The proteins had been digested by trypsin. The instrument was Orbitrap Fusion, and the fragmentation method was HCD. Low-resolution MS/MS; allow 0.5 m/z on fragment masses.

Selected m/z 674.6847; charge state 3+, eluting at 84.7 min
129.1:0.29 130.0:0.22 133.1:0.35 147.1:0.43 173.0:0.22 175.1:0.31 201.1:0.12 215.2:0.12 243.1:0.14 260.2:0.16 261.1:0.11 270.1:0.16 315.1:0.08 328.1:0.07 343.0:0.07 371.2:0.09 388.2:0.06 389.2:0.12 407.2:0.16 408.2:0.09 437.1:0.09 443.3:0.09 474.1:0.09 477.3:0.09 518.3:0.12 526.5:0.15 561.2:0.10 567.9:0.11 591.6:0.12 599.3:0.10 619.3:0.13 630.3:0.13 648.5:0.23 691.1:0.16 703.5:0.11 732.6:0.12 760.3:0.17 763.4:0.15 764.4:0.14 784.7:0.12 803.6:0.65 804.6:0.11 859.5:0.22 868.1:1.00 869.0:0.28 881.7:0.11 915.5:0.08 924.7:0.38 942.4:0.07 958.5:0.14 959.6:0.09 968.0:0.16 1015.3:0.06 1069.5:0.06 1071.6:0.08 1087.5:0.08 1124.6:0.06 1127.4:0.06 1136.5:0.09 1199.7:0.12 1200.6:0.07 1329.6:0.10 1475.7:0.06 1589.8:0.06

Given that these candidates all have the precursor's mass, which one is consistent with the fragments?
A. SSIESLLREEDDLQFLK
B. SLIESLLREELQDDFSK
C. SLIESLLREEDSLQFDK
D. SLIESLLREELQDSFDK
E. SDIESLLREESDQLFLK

A.

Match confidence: 0.99
Peak annotations: 129.1 y_1-H2O, 147.1 y_1, 175.1 b_2, 243.1 y_2-NH3, 260.2 y_2, 270.1 b_3-H2O, 389.2 y_3-H2O or a_4, 407.2 y_3, 518.3 y_4-NH3, 599.3 b_6-H2O, 630.3 b_11^2 or y_5-H2O, 648.5 y_5, 703.5 y_11^2, 760.3 y_12^2, 763.4 y_6, 803.6 y_13^2, 868.1 y_14^2, 915.5 y_15-H2O^2, 924.7 y_15^2, 968.0 y_16^2, 1136.5 y_9